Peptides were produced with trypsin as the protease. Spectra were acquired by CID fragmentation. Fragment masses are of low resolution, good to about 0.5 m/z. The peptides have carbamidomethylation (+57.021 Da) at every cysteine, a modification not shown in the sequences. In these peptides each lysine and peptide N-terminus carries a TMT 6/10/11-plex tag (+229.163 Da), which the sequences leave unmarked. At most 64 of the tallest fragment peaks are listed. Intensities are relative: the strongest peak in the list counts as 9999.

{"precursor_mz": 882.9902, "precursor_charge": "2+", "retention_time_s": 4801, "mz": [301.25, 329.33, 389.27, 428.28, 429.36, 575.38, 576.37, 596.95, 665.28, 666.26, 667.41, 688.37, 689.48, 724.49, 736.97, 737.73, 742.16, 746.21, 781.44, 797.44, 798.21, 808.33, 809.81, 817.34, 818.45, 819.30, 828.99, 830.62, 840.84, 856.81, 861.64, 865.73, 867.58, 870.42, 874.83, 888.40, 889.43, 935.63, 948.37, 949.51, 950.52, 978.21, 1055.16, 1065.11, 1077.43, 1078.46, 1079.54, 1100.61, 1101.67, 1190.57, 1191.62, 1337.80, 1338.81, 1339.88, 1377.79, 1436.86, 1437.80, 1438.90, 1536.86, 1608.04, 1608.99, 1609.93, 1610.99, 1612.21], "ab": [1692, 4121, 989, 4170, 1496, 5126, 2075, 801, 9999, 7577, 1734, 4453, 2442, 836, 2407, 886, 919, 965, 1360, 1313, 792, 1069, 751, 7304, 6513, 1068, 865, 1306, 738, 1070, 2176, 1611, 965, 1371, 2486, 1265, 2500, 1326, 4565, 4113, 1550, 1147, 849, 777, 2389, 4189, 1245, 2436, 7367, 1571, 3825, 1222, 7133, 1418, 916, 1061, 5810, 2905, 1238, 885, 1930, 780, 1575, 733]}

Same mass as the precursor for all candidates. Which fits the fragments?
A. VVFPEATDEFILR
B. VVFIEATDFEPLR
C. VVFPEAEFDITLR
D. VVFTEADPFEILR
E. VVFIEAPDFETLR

E - VVFIEAPDFETLR.

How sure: 0.99
Fragment annotation: y3 (389.27); y5 (665.28); y8 (948.37); y9 (1077.43); y10 (1190.57); y11 (1337.80); y12 (1436.86); b1 (329.33); b2 (428.28); b3 (575.38); b4 (688.37); b5 (817.34); b6 (888.40); b8 (1100.61); b6-H2O (870.42); a1 (301.25); b2 13C (429.36); b3 13C (576.37); b4 13C (689.48)